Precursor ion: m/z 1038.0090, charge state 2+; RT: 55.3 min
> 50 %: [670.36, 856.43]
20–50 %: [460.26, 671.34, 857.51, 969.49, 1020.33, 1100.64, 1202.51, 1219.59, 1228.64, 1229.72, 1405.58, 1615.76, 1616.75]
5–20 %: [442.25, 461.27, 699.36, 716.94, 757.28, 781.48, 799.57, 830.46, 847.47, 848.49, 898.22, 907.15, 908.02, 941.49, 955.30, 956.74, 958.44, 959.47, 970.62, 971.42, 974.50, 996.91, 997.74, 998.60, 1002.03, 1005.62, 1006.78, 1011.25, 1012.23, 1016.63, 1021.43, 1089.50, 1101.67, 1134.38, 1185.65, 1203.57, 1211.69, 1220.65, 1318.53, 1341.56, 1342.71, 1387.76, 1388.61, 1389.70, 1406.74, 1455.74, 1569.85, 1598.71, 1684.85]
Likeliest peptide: YVQDNNIQMLGEPLPSEK
Chance of being right: 99%
Other contenders: none
Calculated mass: 2074.0041 Da; Precursor neutral mass: 2074.003 Da
Peaks accounted for: 442.25 y4-H2O; 460.26 y4; 461.27 y4 isotope; 670.36 y6; 671.34 y6 isotope; 781.48 y7-H2O; 830.46 b7-NH3; 847.47 b7; 848.49 b7 isotope; 856.43 y8; 857.51 y8 isotope; 907.15 y16++; 956.74 y17++; 958.44 b8-NH3; 959.47 b8-NH3 isotope; 969.49 y9; 970.62 y9 isotope; 1089.50 b9-NH3; 1100.64 y10; 1101.67 y10 isotope; 1202.51 b10-NH3; 1203.57 b10-NH3 isotope; 1219.59 b10; 1220.65 b10 isotope; 1228.64 y11; 1229.72 y11 isotope; 1341.56 y12; 1342.71 y12 isotope; 1388.61 b12-NH3; 1389.70 b12-NH3 isotope; 1405.58 b12; 1406.74 b12 isotope; 1455.74 y13; 1569.85 y14; 1598.71 b14-NH3; 1615.76 b14; 1616.75 b14 isotope

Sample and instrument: Digest: trypsin. Fragmentation by CID; spectra measured on LTQ Orbitrap Velos. The fragment scans are low resolution (about ±0.5 m/z).